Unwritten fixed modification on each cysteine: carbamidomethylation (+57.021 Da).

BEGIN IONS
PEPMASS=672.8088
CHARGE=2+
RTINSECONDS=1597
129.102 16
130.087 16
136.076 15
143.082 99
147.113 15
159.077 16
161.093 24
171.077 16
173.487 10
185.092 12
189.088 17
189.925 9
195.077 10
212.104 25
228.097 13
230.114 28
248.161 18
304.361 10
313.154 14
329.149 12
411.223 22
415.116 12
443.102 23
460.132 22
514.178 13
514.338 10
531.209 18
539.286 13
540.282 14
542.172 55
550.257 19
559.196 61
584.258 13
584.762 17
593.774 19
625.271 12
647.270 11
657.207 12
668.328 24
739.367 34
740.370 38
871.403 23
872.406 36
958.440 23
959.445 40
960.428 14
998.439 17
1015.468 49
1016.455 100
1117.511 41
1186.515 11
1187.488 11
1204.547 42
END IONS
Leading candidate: AASTGSMAEQYTK (0.99)
Molecular formula: C55H89N15O22S; Explained intensity: 28%; Cleavages seen: 8 of 12; Taxon: Aspergillus oryzae; Specificity: one end was not made by the enzyme; Stretches of unproven order: T4-M7
Explained peaks: {"147.113": "y1", "248.161": "y2", "411.223": "y3", "539.286": "y4", "668.328": "y5", "739.367": "y6", "143.082": "b2", "230.114": "b3", "129.102": "y1-H2O", "130.087": "y1-NH3", "212.104": "b3-H2O", "313.154": "b4-H2O", "329.149": "internal-AEQ", "136.076": "immonium Y"}

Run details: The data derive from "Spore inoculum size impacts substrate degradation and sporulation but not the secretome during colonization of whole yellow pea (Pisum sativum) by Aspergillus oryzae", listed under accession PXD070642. Species listed for the study: Lathyrus oleraceus and Aspergillus oryzae RIB40. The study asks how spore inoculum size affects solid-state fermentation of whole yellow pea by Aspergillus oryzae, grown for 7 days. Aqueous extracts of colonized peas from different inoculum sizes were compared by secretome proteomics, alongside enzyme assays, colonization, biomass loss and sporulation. Sample details: material: aqueous extract of colonized pea; time: 7 days; medium: whole yellow pea (solid-state fermentation). Digestion of the proteins employed trypsin. The instrument in this experiment was Orbitrap Exploris 480.